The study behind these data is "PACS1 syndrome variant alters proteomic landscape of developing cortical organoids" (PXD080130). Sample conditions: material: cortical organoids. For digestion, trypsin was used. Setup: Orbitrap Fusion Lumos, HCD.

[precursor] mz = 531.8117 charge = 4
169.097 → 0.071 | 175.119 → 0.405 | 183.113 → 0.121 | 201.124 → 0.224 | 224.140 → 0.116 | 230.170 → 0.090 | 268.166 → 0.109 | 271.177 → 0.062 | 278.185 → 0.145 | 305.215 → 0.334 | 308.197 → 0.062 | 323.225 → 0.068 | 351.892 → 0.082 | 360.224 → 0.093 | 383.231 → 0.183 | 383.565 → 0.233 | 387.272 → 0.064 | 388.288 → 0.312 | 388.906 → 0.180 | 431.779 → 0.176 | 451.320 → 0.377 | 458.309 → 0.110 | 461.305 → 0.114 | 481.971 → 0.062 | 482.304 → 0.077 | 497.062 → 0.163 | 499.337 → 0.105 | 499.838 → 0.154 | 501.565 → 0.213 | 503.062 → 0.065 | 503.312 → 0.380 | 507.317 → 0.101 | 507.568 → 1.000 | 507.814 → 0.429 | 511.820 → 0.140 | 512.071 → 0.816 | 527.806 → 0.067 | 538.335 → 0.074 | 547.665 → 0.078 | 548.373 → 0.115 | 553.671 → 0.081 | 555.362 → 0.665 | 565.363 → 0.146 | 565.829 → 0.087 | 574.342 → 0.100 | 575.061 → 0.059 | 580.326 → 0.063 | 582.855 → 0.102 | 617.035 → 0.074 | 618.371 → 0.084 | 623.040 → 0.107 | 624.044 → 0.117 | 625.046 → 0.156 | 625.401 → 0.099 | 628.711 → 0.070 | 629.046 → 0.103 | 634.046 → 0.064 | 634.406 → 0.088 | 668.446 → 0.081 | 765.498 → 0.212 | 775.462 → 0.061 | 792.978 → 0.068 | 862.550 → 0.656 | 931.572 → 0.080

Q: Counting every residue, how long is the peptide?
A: Residue count: 15.

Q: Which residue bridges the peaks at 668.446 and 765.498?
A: Spacing 97.052 -> proline (P), residue mass 97.053.

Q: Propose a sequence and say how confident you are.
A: [TMTpro]-RPQRPRS[Phospho]PPLPAVIR (firm, 99%)

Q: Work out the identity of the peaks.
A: 175.119 y1; 268.166 int. PAV; 271.177 y2-NH3; 278.185 y5^2; 305.215 cleaved tag; 308.197 int. PPL; 387.272 y3; 431.779 y8^2; 458.309 y4; 507.317 precursor-H3PO4^4; 538.335 y5-NH3; 555.362 y5; 582.855 b7-H3PO4^2; 668.446 y6; 765.498 y7; 862.550 y8; 931.572 y9-H3PO4

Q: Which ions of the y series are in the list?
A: y1, y3, y4, y5, y6, y7 and y8.

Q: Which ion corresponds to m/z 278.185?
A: Assignment for m/z 278.185: y5^2, i.e. the last 5 residues (PAVIR), charge 2+.

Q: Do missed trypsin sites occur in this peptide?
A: Yes; the enzyme missed 1, after R6.

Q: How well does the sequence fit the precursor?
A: The m/z should be 531.8114 in theory, so the error is +0.5 ppm.